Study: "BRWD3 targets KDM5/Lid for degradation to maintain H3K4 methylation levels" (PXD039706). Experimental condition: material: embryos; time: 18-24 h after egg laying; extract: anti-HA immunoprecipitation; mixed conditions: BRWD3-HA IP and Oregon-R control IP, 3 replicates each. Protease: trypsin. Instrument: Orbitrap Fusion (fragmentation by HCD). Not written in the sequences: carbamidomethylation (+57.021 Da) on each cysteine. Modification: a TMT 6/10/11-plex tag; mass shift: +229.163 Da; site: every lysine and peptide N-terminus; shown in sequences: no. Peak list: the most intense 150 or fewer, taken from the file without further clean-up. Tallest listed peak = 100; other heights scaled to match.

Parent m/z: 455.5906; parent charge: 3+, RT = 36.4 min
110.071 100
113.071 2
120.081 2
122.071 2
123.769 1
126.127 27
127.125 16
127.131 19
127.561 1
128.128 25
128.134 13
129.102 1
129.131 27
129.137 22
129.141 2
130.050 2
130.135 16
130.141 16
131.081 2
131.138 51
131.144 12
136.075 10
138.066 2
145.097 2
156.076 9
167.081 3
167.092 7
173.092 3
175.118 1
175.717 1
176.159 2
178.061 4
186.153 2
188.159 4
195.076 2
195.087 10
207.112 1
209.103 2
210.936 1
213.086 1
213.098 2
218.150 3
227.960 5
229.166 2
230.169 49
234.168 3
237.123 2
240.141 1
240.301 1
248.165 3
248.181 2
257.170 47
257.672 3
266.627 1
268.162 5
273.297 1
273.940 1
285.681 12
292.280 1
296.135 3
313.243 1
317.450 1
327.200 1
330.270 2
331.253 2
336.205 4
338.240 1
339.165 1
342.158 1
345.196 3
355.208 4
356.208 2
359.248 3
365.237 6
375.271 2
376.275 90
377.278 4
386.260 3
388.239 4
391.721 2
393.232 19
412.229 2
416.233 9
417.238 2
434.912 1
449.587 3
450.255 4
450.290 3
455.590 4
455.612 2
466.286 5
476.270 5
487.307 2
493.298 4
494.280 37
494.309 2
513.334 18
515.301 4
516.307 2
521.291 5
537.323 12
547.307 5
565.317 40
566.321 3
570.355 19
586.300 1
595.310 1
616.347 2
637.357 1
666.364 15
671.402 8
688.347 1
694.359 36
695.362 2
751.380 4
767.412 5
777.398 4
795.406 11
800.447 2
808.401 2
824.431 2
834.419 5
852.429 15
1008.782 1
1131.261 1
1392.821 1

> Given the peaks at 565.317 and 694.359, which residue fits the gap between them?
The separation is 129.042, consistent with glutamine (Q) with deamidation at residue mass 129.043.

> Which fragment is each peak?
376.275 y1 +K | 513.334 y2 +H | 257.170 y2^2 | 570.355 y3 +G | 285.681 y3^2 | 671.402 y4 +T | 336.205 y4^2 | 800.447 y5 +Q(+0.98) | 393.232 b1 +Y | 494.280 b2 +T | 565.317 b3 +A | 694.359 b4 +Q(+0.98) | 795.406 b5 +T | 852.429 b6 +G | 359.248 y1-NH3 | 327.200 y4-H2O^2 | 391.721 y5-H2O^2 | 476.270 b2-H2O | 547.307 b3-H2O | 777.398 b5-H2O | 834.419 b6-H2O | 365.237 a1 | 466.286 a2 | 537.323 a3 | 666.364 a4 | 767.412 a5 | 824.431 a6 | 449.587 prec-H2O^3 | 455.590 prec^3 | 145.097 int TA-CO | 167.092 int GH-CO | 173.092 int TA | 195.087 int GH | 296.135 int TGH | 110.071 immonium H | 136.075 immonium Y | 230.169 intact tag | 126.127 reporter | 127.125 reporter | 127.131 reporter | 128.128 reporter | 128.134 reporter | 129.131 reporter | 129.137 reporter | 129.141 reporter | 130.135 reporter | 130.141 reporter | 131.138 reporter | 131.144 reporter | 257.672 y2^2 iso1 | 377.278 y1 iso1 | 566.321 b3 iso1 | 695.362 b4 iso1

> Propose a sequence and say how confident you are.
1) YTAQ(+0.98)TGHK (very strong)